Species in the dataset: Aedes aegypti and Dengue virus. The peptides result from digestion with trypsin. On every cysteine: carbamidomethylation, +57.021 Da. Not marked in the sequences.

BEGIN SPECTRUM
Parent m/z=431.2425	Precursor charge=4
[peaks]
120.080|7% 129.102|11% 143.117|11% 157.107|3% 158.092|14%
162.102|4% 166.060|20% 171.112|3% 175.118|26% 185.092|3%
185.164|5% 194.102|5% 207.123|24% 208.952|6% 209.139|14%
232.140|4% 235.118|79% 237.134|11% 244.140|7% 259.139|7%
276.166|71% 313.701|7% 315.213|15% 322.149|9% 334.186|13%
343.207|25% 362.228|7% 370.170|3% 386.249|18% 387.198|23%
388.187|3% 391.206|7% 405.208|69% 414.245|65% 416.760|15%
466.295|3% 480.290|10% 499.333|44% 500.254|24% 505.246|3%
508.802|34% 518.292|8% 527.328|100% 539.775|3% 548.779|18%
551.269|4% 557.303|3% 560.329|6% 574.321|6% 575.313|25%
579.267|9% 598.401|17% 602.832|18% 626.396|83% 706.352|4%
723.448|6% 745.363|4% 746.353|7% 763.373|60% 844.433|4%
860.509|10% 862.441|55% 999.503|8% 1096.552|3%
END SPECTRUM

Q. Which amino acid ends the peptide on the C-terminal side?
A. Arginine (R)

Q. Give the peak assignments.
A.
y1: 175.12
y2: 276.17
y3: 405.21
y4: 518.29
y5: 575.31
y6: 706.35
y7: 763.37
y8: 862.44
y9: 999.50
y9++: 500.25
y10: 1096.55
y10++: 548.78
b2: 244.14
b3: 343.21
b4: 414.25
b5: 527.33
b6: 626.40
b6++: 313.70
b7: 723.45
b7++: 362.23
b8: 860.51
b9++: 480.29
b10++: 508.80
b11++: 574.32
b12++: 602.83
y1-H2O: 157.11
y1-NH3: 158.09
y2-NH3: 259.14
y3-H2O: 387.20
y3-H2O++: 194.10
y5-H2O: 557.30
y7-H2O: 745.36
y7-NH3: 746.35
y8-H2O: 844.43
y10-H2O++: 539.78
a3: 315.21
a4: 386.25
a5: 499.33
a6: 598.40
internal VA-CO: 143.12
internal VA: 171.11
internal PH-CO: 207.12
internal HV-CO: 209.14
internal PH: 235.12
internal HV: 237.13
internal VPH: 334.19
internal PHVG: 391.21
internal PHVGMG: 579.27

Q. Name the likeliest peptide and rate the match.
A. RSVALVPHVGMGLETR, probability 99%

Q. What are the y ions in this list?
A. y1, y2, y3, y4, y5, y6, y7, y8, y9 and y10.

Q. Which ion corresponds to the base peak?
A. Ion b5 is the peak at m/z 527.328: the first 5 residues (RSVAL), charge 1+.